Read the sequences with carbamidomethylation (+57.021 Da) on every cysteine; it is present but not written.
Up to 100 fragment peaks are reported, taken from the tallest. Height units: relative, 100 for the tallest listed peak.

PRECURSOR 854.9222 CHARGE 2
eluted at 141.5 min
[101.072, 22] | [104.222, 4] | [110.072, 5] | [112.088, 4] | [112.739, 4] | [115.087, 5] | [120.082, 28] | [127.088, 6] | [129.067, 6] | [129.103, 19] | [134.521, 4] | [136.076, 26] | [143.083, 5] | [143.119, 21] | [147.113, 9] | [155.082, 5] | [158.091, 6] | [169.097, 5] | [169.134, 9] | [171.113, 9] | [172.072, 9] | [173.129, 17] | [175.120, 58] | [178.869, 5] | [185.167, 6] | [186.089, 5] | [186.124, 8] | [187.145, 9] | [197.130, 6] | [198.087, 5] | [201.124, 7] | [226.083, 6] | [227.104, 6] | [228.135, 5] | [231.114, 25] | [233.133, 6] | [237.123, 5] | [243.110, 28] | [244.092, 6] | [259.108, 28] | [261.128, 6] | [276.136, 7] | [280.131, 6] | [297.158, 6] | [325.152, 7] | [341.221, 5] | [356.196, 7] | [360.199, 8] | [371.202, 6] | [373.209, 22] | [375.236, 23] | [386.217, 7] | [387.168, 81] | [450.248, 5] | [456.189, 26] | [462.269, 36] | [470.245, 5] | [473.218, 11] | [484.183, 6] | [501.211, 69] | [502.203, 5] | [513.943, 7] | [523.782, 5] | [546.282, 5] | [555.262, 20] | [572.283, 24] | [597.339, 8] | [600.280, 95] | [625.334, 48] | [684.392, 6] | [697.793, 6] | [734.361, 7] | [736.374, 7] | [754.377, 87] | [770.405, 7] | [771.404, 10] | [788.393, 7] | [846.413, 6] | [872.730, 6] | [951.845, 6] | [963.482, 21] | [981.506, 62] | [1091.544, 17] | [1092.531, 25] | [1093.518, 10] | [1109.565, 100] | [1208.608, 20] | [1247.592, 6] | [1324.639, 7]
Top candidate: (-17.03)-QFQNVQQVEYSSIR
Confidence: high, 99%
Modifications: cyclisation to pyroglutamate on the N-terminus | Elemental formula: C75H113N21O25 | Theoretical neutral mass: 1707.8216 Da | Bonds covered: 10 of 13 | Source protein: E3 ubiquitin-protein ligase RNF213 (RNF213, Q63HN8) | Protein positions: 4797-4810 | Precursor neutral mass: 1707.830 Da
Identified fragments: y9 (1109.57), b5 (600.28), y6 (754.38), b3 (387.17), b4 (501.21), y8 (981.51), y1 (175.12), y5 (625.33), y4 (462.27), QN internal (243.11), b2 (259.11), imm F (120.08), imm Y (136.08), a2 (231.11), y9-NH3 (1092.53), a5 (572.28), y3 (375.24), imm Q (101.07), y9-H2O (1091.54), SI-CO internal (173.13), a4 (473.22), VQQ internal (356.20), SI internal (201.12), FQ internal (276.14), y1-NH3 (158.09), b4-NH3 (484.18), p-NH3++ (846.41), y9-H2O++ (546.28), VQ internal (228.14), imm R-NH3 (112.09)

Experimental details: The sample was sourced from Homo sapiens. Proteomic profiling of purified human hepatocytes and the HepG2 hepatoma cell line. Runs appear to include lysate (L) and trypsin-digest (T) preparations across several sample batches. Recorded for this sample: method: Q Exactive, LC-MS/MS. Digested with trypsin. Ions fragmented via HCD.